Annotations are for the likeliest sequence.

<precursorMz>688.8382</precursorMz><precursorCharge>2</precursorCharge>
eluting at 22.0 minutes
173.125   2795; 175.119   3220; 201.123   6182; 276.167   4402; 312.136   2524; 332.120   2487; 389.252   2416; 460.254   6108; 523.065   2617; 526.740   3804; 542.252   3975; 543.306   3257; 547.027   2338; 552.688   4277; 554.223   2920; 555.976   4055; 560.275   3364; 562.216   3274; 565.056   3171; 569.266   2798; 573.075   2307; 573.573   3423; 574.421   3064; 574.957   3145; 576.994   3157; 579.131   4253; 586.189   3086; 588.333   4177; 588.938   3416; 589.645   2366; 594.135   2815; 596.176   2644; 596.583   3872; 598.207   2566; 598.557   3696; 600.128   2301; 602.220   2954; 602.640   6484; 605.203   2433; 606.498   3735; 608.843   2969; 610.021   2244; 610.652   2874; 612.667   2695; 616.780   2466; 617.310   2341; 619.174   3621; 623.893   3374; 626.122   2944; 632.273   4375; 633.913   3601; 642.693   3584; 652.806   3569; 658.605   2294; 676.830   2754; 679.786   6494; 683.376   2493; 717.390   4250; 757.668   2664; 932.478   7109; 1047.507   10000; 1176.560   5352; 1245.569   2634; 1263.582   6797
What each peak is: y1 +R 175.12, y2 +T 276.17, y3 +L 389.25, y6 +EQA 717.39, y8 +SQ 932.48, y9 +D 1047.51, y10 +E 1176.56, y11 +S 1263.58, b2 +IS 201.12, y11-H2O 1245.57
Matches:
1. ISEDSQEQALTR, 99%
Mods: none | Monoisotopic mass: 1375.6579 Da | Precursor error: +2.8 ppm | Share of listed intensity explained: 23% | Bond coverage: 8 of 11 | Organism: Toxoplasma gondii

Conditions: Organism of origin: Toxoplasma gondii ME49. Proximity-labelling proteomics in Toxoplasma gondii to map protein neighbourhoods of the inner conoid. CF5-TurboID samples were compared with cytosolic TurboID controls, and N- and C-terminal ICAT TurboID fusions were compared with matching controls, with two to three biological replicates each. Sample details: extract: streptavidin enrichment of biotinylated proteins, in-gel tryptic digest. The protein sample was treated with trypsin for digestion.